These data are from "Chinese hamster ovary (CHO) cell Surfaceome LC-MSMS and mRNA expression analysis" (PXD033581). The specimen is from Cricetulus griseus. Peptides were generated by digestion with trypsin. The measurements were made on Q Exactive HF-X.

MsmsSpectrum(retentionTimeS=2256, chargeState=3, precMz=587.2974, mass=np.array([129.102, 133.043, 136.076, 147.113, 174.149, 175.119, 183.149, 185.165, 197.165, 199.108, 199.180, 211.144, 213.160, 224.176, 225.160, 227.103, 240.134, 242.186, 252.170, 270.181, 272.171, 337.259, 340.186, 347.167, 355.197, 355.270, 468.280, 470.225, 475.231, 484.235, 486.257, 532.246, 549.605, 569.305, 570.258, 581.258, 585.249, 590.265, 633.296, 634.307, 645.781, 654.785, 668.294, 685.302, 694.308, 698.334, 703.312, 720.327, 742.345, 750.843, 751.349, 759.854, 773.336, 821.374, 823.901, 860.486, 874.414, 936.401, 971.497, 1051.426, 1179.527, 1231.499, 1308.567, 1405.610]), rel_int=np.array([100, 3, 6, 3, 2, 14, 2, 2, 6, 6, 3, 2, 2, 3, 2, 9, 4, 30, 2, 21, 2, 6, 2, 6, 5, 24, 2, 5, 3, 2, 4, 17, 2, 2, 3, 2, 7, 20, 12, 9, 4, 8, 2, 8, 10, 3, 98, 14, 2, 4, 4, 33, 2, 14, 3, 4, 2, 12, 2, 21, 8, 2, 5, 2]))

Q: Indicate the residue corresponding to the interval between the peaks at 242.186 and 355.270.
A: The observed gap, 113.084, agrees with the residue mass of leucine or isoleucine (L/I), 113.084.

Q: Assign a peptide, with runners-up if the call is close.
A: IKIPEKN(deam)DTSTGQGDR, probability 0.99

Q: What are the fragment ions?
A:
175.119,y1
183.149,int(IP-CO)
199.108,int(PE-CO)
211.144,int(IP)
224.176,b2-H2O
225.160,b2-NH3
227.103,int(PE)
242.186,b2
337.259,b3-H2O
340.186,int(IPE)
347.167,y3
355.197,int(PEK)
355.270,b3
468.280,int(KIPE)
470.225,int(PEKN(deam))
532.246,y5
549.605,y15+++
581.258,y11-H2O++
585.249,int(PEKN(deam)D)
590.265,y11++
633.296,y6
645.781,y12-H2O++
654.785,y12++
694.308,y13-H2O++
703.312,y13++
720.327,y7
750.843,y14-H2O++
751.349,y14-H2O++ iso1
759.854,y14++
821.374,y8
823.901,y15++
936.401,y9
1051.426,y10
1179.527,y11
1308.567,y12
1405.610,y13